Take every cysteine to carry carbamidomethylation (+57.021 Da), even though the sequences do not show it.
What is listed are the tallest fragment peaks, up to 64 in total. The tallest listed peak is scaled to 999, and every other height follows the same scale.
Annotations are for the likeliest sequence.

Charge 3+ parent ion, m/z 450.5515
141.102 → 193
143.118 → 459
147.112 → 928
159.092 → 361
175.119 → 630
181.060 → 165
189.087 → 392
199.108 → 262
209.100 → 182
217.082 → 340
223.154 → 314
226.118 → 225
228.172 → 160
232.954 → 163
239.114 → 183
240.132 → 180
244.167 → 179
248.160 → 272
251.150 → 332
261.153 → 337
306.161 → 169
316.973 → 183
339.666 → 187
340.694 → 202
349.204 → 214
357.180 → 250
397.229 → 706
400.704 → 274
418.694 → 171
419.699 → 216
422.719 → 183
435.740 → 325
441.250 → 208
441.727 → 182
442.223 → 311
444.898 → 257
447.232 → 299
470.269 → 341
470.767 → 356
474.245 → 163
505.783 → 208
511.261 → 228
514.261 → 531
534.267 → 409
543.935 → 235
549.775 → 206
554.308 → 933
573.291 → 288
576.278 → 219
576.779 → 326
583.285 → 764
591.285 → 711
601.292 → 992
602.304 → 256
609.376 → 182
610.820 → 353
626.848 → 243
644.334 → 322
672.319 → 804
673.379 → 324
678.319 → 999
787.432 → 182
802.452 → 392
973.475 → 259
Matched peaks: 147.112 y1+, 261.153 y2+, 447.232 y3+, 534.267 y4+, 591.285 y5+, 678.319 y6+, 339.666 y6++, 418.694 y8++, 514.261 b4+, 601.292 b5+, 672.319 b6+, 583.285 b5-H2O+, 644.334 a6+, 159.092 immonium W
Best candidate: IRDESASGSWNK - confident
Mods: none
Molecular formula: C56H88N18O21
Monoisotopic mass: 1348.6371 Da
Mass error: -3.3 ppm
Share of listed intensity explained: 36%
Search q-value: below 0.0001
Precursor neutral mass: 1348.633 Da
Residues the ladder does not order: I1-E4

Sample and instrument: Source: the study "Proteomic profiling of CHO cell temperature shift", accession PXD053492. Sample origin: Cricetulus griseus. Experimental condition: strain: CHO-K1 (monoclonal antibody producing); material: cells; medium: SFM-II; treatment: 37 °C (no shift). The protease here was trypsin. Acquisition: HCD on Orbitrap Eclipse.